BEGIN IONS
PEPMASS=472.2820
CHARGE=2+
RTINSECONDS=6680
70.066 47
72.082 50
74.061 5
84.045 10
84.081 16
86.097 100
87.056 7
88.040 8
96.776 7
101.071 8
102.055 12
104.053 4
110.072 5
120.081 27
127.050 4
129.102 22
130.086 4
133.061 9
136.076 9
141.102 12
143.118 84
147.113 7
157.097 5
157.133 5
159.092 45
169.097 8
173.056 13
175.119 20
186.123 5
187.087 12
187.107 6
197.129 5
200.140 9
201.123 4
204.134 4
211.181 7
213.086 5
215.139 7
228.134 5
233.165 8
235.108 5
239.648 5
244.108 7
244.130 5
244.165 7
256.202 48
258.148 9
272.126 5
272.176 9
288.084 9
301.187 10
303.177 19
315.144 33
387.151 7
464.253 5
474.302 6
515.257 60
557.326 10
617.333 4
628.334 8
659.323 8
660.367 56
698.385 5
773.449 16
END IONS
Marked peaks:
mz,ion
175.119,y1
474.302,y4
660.367,y6
773.449,y7
143.118,a1
256.202,a2
72.082,immonium V
84.045,immonium E-H2O
86.097,immonium L/I
102.055,immonium E
Proposed peptide: [+57.0215]-LLGEIVSR [0.60]

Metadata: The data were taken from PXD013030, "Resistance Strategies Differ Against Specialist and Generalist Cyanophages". Recorded for this sample: organism: Synechococcus; treatment: cyanophage infection. Cleaved with trypsin. For these measurements the instrument was Q Exactive and fragmentation was done by HCD.